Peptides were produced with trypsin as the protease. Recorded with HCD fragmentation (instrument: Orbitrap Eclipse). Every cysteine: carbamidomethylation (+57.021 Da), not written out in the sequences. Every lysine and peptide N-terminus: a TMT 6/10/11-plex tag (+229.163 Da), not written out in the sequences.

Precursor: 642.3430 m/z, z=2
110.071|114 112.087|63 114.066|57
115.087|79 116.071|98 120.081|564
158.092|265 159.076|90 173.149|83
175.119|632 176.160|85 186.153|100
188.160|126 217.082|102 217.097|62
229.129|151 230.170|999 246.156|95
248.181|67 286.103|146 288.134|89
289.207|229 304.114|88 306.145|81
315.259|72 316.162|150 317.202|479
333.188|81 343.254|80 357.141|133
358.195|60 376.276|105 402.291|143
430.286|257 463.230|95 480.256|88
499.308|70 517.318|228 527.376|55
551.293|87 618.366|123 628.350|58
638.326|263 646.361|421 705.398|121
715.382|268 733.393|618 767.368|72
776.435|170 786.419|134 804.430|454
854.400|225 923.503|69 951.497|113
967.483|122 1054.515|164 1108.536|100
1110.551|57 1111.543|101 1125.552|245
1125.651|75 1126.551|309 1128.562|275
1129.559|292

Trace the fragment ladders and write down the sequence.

Converting the precursor at m/z 642.3430 (2+) to neutral mass gives 1282.671 Da.

Series: y; read from: C-terminus; start: water plus a proton (19.018):
y1 175.119: +156.101 = R
y2 246.156: +71.037 = A
y3 333.188: +87.032 = S
y4 480.256: +147.068 = F
y5 551.293: +71.037 = A
y6 638.326: +87.033 = S
y7 767.368: +129.042 = E
y8 854.400: +87.032 = S
y9 967.483: +113.083 = L/I
How far from the last y ion to MH+? 316.20 = S with the terminal +229.16

b ions, from the N-terminus, starting at a proton (1.007):
b1 317.202: +316.195 = S with the terminal +229.16
b2 430.286: +113.084 = L/I
b3 517.318: +87.032 = S
b4 646.361: +129.043 = E
b5 733.393: +87.032 = S
b6 804.430: +71.037 = A
b7 951.497: +147.067 = F
From the last b ion up to MH+ less water: 314.17 = a gap (residues unknown)

Assigned peptide SISESAFSAR, theoretical mass 1282.672 Da. The mass differences alone cannot distinguish L from I.

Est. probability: 0.99
Explained peaks:
175.12,y1
246.16,y2
333.19,y3
480.26,y4
551.29,y5
638.33,y6
767.37,y7
854.40,y8
967.48,y9
317.20,b1
430.29,b2
517.32,b3
646.36,b4
733.39,b5
804.43,b6
951.50,b7
158.09,y1-NH3
229.13,y2-NH3
316.16,y3-NH3
463.23,y4-NH3
499.31,b3-H2O
628.35,b4-H2O
715.38,b5-H2O
786.42,b6-H2O
289.21,a1
402.29,a2
618.37,a4
705.40,a5
776.44,a6
923.50,a7
159.08,int SA
217.08,int SE
286.10,int SES-H2O
288.13,int SAF-H2O
304.11,int SES
306.15,int SAF
112.09,immonium R-NH3
120.08,immonium F
230.17,cleaved tag